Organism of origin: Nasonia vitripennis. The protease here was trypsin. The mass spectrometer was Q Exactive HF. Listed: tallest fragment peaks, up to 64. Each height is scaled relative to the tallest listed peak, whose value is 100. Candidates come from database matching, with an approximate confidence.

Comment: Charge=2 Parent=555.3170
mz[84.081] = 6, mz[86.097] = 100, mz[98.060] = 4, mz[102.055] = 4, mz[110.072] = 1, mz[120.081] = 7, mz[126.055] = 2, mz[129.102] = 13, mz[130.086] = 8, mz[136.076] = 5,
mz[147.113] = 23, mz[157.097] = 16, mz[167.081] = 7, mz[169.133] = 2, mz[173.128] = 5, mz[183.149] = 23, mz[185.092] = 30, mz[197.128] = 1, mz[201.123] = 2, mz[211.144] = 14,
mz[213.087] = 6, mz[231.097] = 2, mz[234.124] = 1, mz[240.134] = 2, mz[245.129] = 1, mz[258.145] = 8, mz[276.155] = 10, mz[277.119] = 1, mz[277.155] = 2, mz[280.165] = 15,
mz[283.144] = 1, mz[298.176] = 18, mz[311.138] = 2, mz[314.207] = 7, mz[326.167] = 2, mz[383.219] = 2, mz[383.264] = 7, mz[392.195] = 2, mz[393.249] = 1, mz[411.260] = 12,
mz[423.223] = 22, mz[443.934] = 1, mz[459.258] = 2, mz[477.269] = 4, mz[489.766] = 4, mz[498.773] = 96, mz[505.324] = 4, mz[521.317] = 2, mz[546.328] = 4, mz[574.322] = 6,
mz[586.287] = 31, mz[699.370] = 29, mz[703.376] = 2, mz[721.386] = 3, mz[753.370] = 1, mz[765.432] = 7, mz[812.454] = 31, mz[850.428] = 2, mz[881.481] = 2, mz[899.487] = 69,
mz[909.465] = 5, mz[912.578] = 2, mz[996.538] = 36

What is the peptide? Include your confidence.
IPSLLYFEK
Estimated confidence: 0.99

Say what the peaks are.
84.081 Imm-K-NH3, 86.097 Imm-L/I, 102.055 Imm-E, 120.081 Imm-F, 129.102 y1-H2O, 130.086 y1-NH3, 136.076 Imm-Y, 147.113 y1, 157.097 internal PS-CO, 167.081 internal PS-H2O, 173.128 internal SL-CO, 183.149 a2, 185.092 internal PS, 201.123 internal SL, 211.144 b2, 258.145 y2-H2O, 276.155 y2, 277.119 internal FE, 277.155 internal LY, 280.165 b3-H2O, 283.144 internal YF-CO, 298.176 b3, 311.138 internal YF, 314.207 internal SLL, 383.264 a4, 393.249 b4-H2O, 411.260 b4, 423.223 y3, 477.269 internal SLLY, 489.766 y8-H2O++, 498.773 y8++, 574.322 internal PSLLY, 586.287 y4, 699.370 y5, 812.454 y6, 881.481 y7-H2O, 899.487 y7, 996.538 y8

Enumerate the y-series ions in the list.
y1, y2, y3, y4, y5, y6, y7 and y8.